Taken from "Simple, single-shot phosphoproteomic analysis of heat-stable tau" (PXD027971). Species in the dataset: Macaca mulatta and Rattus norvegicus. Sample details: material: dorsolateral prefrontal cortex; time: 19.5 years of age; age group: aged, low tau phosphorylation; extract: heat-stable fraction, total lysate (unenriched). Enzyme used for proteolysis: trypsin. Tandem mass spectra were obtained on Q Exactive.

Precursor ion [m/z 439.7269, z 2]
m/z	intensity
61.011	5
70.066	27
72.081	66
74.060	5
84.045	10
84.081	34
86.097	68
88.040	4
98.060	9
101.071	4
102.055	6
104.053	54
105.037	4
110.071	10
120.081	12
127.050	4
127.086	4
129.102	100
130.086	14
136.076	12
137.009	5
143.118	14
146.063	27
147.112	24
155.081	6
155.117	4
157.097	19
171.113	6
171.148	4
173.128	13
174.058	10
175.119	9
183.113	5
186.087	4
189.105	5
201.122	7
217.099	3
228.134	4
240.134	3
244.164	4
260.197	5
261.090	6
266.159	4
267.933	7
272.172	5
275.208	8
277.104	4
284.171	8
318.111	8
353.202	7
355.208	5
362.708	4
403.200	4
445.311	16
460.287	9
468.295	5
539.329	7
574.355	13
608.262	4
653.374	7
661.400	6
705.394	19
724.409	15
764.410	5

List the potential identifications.
#1 [Acetyl]-MMEGLKK 0.99

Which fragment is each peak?
129.102 = y1-H2O, 86.097 = imm L/I, 104.053 = imm M, 84.081 = imm K-NH3, 146.063 = a1, 147.112 = y1, 705.394 = y6, 445.311 = y4, 130.086 = y1-NH3, 574.355 = y5, 84.045 = imm E-H2O, 174.058 = b1, 318.111 = int. MEG, 275.208 = y2, 353.202 = y6(2+), 102.055 = imm E, 277.104 = a2